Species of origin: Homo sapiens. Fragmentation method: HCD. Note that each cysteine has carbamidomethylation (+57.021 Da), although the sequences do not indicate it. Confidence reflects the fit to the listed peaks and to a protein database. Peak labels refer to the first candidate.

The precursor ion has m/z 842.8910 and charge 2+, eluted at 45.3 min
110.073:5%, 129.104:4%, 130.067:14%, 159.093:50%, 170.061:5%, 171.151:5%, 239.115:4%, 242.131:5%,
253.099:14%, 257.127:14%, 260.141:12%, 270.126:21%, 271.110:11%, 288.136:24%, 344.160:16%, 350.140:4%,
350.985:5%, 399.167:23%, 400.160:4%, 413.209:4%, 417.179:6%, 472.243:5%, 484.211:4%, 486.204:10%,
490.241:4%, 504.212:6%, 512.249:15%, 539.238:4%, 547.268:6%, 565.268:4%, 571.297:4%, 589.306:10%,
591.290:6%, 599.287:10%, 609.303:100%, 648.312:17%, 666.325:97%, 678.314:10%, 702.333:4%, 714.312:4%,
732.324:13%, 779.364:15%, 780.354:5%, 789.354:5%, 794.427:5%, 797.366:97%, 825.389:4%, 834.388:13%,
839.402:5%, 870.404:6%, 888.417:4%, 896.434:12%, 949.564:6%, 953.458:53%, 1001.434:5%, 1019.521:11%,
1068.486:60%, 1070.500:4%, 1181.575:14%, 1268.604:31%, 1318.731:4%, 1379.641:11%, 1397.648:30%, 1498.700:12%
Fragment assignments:
| m/z | ion |
|---|---|
| 609.303 | y6 |
| 666.325 | y7 |
| 797.366 | y8 |
| 1068.486 | y11 |
| 953.458 | y10 |
| 159.093 | immonium W |
| 1268.604 | y13 |
| 1397.648 | y14 |
| 288.136 | b2 |
| 399.167 | b3-H2O |
| 270.126 | b2-H2O |
| 648.312 | y7-H2O |
| 344.160 | y3 |
| 779.364 | y8-H2O |
| 512.249 | y5 |
| 1181.575 | y12 |
| 257.127 | y2 |
| 732.324 | b6 |
| 260.141 | a2 |
| 896.434 | y9 |
| 1498.700 | y15 |
| 1379.641 | y14-H2O |
| 486.204 | b4-H2O |
| 599.287 | b5-H2O |
| 591.290 | y12++ |
| 504.212 | b4 |
| 870.404 | b8-H2O |
| 417.179 | b3 |
| 110.073 | immonium H |
| 789.354 | b7 |
| 490.241 | PPASH internal |
| 714.312 | b6-H2O |
| 239.115 | y2-H2O |
| 888.417 | b8 |
Best match: WTESLDGVMGPPASHT (confidence 0.99)
Modifications: none
Calculated mass: 1683.7563 Da
Explained intensity: 81%
Bonds covered: 13 of 15
From protein: Protein DBF4 homolog B (DBF4B, Q8NFT6)
Residues: 408-423
Organism: Homo sapiens
Measured neutral mass: 1683.767 Da
Order not shown by the fragments: P12-A13, H15-T16